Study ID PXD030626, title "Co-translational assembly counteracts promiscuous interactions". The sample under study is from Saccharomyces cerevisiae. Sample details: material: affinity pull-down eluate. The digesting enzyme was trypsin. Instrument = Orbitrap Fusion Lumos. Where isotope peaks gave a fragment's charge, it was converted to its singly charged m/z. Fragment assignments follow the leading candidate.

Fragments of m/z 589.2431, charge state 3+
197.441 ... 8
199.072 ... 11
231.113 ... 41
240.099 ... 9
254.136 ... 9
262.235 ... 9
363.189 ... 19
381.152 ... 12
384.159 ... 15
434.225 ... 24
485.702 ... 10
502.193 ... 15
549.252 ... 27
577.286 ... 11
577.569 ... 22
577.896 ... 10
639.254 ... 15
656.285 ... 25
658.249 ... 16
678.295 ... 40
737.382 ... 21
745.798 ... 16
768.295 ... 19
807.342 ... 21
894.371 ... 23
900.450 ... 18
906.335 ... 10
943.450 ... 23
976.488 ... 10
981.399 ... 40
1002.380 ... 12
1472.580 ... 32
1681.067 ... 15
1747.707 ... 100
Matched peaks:
| m/z | ion |
|---|---|
| 363.19 | y3 |
| 434.23 | y4 |
| 549.25 | y5 |
| 678.30 | y6 |
| 807.34 | y7 |
| 894.37 | y8 |
| 981.40 | y9 |
| 502.19 | b4-H2O |
| 639.25 | b5-H2O |
| 768.30 | b6-NH3 |
| 384.16 | b6-H2O++ |
| 381.15 | internal-DHQ |
Peptide call: QFEDHQSSEEDASEK
Probability: 99%
Modified residues: none | Theoretical neutral mass: 1764.7075 Da | Error: +0.0 ppm | Explained intensity: 38% | Bonds covered: 7 of 14 | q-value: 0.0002 | Organism: Saccharomyces cerevisiae | Measured neutral mass: 1764.707 Da